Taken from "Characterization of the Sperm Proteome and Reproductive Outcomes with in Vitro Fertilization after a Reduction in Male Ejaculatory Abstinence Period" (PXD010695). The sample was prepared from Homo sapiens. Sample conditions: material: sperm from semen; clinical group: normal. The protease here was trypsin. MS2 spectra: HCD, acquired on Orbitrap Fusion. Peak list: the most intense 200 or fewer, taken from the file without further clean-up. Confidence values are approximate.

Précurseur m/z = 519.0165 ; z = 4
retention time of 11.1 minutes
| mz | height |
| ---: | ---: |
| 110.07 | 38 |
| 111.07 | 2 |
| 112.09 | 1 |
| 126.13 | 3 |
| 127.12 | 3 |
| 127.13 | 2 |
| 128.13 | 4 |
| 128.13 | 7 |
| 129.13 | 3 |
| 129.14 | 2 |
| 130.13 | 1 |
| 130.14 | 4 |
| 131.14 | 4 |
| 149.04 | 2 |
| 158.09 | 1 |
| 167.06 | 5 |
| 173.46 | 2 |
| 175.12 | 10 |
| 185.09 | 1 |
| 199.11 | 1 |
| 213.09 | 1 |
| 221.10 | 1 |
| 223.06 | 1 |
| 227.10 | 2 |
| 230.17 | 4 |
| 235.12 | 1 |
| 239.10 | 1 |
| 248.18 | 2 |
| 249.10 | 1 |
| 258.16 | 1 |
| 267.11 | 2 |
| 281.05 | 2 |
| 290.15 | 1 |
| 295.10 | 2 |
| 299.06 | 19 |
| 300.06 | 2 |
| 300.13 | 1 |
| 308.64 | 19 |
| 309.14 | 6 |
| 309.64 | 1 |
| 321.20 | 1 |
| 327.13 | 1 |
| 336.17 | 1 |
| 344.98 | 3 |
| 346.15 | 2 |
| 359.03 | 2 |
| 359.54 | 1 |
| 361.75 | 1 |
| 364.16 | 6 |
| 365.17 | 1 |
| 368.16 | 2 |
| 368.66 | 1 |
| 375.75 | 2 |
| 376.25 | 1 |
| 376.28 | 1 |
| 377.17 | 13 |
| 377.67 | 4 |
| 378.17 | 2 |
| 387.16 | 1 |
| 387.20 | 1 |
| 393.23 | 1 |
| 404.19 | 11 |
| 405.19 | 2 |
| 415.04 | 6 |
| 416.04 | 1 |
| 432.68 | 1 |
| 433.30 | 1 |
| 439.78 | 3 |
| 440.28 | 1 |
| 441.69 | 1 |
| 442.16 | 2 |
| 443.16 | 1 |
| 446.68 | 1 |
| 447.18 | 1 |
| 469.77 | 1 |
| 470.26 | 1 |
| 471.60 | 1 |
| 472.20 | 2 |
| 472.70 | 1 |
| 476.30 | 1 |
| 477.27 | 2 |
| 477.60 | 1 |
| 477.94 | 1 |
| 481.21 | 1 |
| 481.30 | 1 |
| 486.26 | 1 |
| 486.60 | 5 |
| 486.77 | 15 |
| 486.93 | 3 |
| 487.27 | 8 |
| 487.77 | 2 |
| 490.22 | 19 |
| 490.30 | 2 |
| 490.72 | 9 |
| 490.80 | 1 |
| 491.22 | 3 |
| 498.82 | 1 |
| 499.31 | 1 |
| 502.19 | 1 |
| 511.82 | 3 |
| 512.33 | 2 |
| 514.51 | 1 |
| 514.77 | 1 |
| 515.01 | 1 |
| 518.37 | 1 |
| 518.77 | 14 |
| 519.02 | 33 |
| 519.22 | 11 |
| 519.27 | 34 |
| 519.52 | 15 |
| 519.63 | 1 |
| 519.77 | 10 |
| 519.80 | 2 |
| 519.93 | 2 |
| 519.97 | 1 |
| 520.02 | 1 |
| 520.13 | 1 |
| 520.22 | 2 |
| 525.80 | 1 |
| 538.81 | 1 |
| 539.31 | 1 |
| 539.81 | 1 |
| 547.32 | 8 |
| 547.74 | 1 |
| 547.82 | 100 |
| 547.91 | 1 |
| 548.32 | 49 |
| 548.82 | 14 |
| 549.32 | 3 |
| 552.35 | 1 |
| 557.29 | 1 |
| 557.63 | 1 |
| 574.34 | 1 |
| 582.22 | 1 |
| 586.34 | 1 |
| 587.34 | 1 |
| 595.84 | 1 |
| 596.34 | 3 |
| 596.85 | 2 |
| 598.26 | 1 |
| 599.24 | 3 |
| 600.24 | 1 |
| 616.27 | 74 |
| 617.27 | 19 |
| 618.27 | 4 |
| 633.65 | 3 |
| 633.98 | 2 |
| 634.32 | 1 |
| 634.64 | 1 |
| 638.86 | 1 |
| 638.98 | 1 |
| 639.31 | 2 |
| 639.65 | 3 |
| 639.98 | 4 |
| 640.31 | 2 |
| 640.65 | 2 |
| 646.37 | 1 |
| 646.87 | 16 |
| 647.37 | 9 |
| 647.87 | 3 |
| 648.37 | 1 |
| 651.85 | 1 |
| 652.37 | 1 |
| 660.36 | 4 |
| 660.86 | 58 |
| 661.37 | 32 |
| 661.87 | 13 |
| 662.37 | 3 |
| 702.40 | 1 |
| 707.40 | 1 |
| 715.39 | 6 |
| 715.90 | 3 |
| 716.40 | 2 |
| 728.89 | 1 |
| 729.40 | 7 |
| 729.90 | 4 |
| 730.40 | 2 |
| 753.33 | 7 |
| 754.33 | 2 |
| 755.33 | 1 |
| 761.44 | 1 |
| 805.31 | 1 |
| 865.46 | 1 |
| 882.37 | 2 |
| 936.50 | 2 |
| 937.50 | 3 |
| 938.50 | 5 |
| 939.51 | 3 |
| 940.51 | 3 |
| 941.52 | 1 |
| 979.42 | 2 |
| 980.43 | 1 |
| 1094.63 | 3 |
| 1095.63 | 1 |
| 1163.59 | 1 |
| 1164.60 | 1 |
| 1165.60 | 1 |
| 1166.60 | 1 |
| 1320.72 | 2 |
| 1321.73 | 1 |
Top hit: (+229.16)-YK(+229.16)QTDPEHPDNDR, 0.99
Modifications: a TMT 6/10/11-plex tag on the N-terminus and a TMT 6/10/11-plex tag on K2
Molecular formula: C83[13C]8H139N23[15N]2O30
Theoretical neutral mass: 2072.0329 Da
Bond coverage: 11 of 12
Source protein: Transketolase-like protein 2 (TKTL2, Q9H0I9)
Protein positions: 59-71
Protein's organism: Homo sapiens
Order not shown by the fragments: P9-D10
Peak identities: [(110.07, "Imm-H"), (111.07, "Imm-H M+1"), (112.09, "Imm-R-17"), (126.13, "reporter"), (127.12, "reporter"), (127.13, "reporter"), (128.13, "reporter"), (128.13, "reporter"), (129.13, "reporter"), (129.14, "reporter"), (130.13, "reporter"), (130.14, "reporter"), (131.14, "reporter"), (158.09, "y1-17"), (175.12, "y1"), (185.09, "int(DP-28)"), (199.11, "int(PE-28)"), (213.09, "int(DP)"), (227.10, "int(PE)"), (230.17, "whole tag"), (235.12, "int(HP)"), (249.10, "int(EH-18)"), (267.11, "int(EH)"), (290.15, "y2"), (300.13, "y5-17(2+)"), (308.64, "y5(2+)"), (309.14, "y5(2+) M+1"), (309.64, "y5(2+) M+2"), (327.13, "int(PDN)"), (346.15, "int(PEH-18)"), (364.16, "int(PEH)"), (365.17, "int(PEH) M+1"), (368.16, "y6-18(2+)"), (368.66, "y6-18(2+) M+1"), (375.75, "b2(2+)"), (376.25, "b2(2+) M+1"), (377.17, "y6(2+)"), (377.67, "y6(2+) M+1"), (378.17, "y6(2+) M+2"), (387.16, "y3-17"), (393.23, "b1"), (404.19, "y3"), (405.19, "y3 M+1"), (432.68, "y7-18(2+)"), (439.78, "b3(2+)"), (440.28, "b3(2+) M+1"), (441.69, "y7(2+)"), (442.16, "int(PDND)"), (443.16, "int(PDND) M+1"), (481.21, "y8-18(2+)"), (481.30, "b4-18(2+)"), (486.60, "b8(3+)"), (486.93, "b8(3+) M+1"), (490.22, "y8(2+)"), (490.30, "b4(2+)"), (490.72, "y8(2+) M+1"), (490.80, "b4(2+) M+1"), (491.22, "y8(2+) M+2"), (502.19, "y4-17"), (514.51, "p-18(4+)"), (514.77, "p-18(4+) M+1"), (515.01, "p-18(4+) M+2"), (519.02, "p(4+)"), (519.27, "p(4+) M+1"), (519.52, "p(4+) M+2"), (519.77, "p(4+) M+3"), (538.81, "b5-18(2+)"), (539.31, "b5-17(2+)"), (547.82, "b5(2+)"), (548.32, "b5(2+) M+1"), (548.82, "b5(2+) M+2"), (549.32, "b5(2+) M+3"), (557.29, "b10(3+)"), (557.63, "b10(3+) M+1"), (596.34, "b6(2+)"), (596.85, "b6(2+) M+1"), (598.26, "y10(2+)"), (599.24, "y5-17"), (600.24, "y5-17 M+1"), (616.27, "y5"), (617.27, "y5 M+1"), (618.27, "y5 M+2"), (633.65, "b12(3+)"), (633.98, "b12(3+) M+1"), (634.32, "b12(3+) M+2"), (634.64, "b12(3+) M+3"), (660.86, "b7(2+)"), (661.37, "b7(2+) M+1"), (661.87, "b7(2+) M+2"), (662.37, "b7(2+) M+3"), (702.40, "int(K(+229.16)QTD)"), (729.40, "b8(2+)"), (729.90, "b8(2+) M+1"), (730.40, "b8(2+) M+2"), (753.33, "y6"), (754.33, "y6 M+1"), (755.33, "y6 M+2"), (882.37, "y7"), (979.42, "y8"), (980.43, "y8 M+1"), (1094.63, "b5"), (1095.63, "b5 M+1"), (1320.72, "b7"), (1321.73, "b7 M+1")]